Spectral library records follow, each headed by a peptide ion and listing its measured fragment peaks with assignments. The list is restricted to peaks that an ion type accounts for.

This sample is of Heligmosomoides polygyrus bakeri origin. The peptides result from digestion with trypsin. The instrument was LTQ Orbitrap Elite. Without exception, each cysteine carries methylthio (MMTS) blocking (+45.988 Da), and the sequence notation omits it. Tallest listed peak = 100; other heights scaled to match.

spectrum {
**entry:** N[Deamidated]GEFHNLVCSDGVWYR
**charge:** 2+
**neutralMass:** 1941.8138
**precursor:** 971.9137
m/z	Int. [%]	Ion
102.0545	2.15	imm(E)
110.0707	24.32	imm(H)
120.0803	4.17	imm(F)
136.0755	1.29	imm(Y)
159.0913	4.92	imm(W)
173.0558	3.15	b2
175.1188	15.22	y1
252.1093	10.35	internal-HN
257.1404	4.32	internal-FH-CO
285.1350	10.05	internal-FH
302.0985	28.69	b3
321.1561	5.05	y2-NH3
338.1826	8.48	y2
507.2372	4.81	y3-NH3
524.2627	17.69	y3
558.2318	36.43	a5
586.2269	52.59	b5
672.2762	7.81	a6
680.3522	55.18	y5
683.2377	5.61	b6-NH3
700.2693	53.76	b6
739.3237	8.92	y12-NH3++
747.8355	89.94	y12++
785.3594	11.46	a7
813.3542	53.42	b7
821.3698	35.50	y13++
882.4125	20.72	y7
895.4011	5.09	b8-NH3
905.8912	6.32	y15-NH3++
912.4202	40.82	b8
914.4008	42.36	y15++
963.4040	100.00	p-NH3++
1031.4081	78.27	y8
1061.4161	5.35	b9
1130.4755	70.51	y9
1243.5599	49.37	y10
1263.4789	13.07	b11
1340.5724	5.10	y11-NH3
1357.6028	82.42	y11
1419.5690	7.64	b13
1494.6622	15.62	y12
}
Confidence: secure, 99%

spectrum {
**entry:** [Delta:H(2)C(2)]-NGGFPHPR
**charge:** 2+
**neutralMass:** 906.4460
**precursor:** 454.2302
m/z	Int. [%]	Ion
110.0706	3.54	imm(H)
120.0800	16.05	imm(F)
175.1181	8.36	y1
198.0870	13.94	b2
207.1243	3.97	internal-PH-CO
227.1146	2.38	a3
235.1189	4.05	internal-PH
253.6449	22.07	y4++
255.1099	52.83	b3
272.1711	24.65	y2
327.1793	3.77	y5++
374.1824	9.91	a4
384.2001	3.95	y7++
402.1787	4.18	b4
409.2308	8.10	y3
445.7170	12.90	p-NH3++
489.2577	2.16	y4-NH3
506.2830	100.00	y4
636.2881	2.84	b6
653.3522	10.38	y5
710.3727	11.29	y6
767.3934	6.63	y7
}
Confidence: probable, 90%